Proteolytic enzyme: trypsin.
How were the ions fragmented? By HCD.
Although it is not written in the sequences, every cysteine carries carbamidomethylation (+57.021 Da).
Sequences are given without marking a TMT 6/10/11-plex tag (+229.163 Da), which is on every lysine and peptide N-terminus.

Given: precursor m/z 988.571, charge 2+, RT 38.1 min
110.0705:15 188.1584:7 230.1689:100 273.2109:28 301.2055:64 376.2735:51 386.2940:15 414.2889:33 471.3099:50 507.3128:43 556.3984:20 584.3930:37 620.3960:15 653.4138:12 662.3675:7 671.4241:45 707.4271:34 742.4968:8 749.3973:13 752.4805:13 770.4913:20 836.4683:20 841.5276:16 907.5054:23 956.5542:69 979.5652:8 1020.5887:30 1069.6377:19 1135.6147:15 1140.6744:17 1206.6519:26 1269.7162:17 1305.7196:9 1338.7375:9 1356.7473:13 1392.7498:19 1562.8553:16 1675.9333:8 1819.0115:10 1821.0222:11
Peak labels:
* 230.1689 = whole tag
* 273.2109 = a1+
* 301.2055 = b1+
* 376.2735 = y1+
* 386.2940 = a2+
* 414.2889 = b2+
* 471.3099 = b3+
* 507.3128 = y2+
* 556.3984 = a4+
* 584.3930 = b4+
* 620.3960 = y3+
* 653.4138 = b5-H2O+
* 671.4241 = b5+
* 707.4271 = y4+
* 742.4968 = a6+
* 752.4805 = b6-H2O+
* 770.4913 = b6+
* 836.4683 = y5+
* 841.5276 = b7+
* 907.5054 = y6+
* 956.5542 = b8+
* 979.5652 = parent-H2O++
* 1020.5887 = y7+
* 1069.6377 = b9+
* 1135.6147 = y8+
* 1140.6744 = b10+
* 1206.6519 = y9+
* 1269.7162 = b11+
* 1305.7196 = y10+
* 1338.7375 = b12-H2O+
* 1356.7473 = b12+
* 1392.7498 = y11+
* 1562.8553 = y13+
* 1675.9333 = y14+
Candidates: {"AIGLSVADLAESIMK": "99%"}
Theoretical neutral mass: 1975.1429 Da | Bond coverage: 14 of 14 | Precursor neutral mass: 1975.127 Da | Residues whose order the peaks leave open: none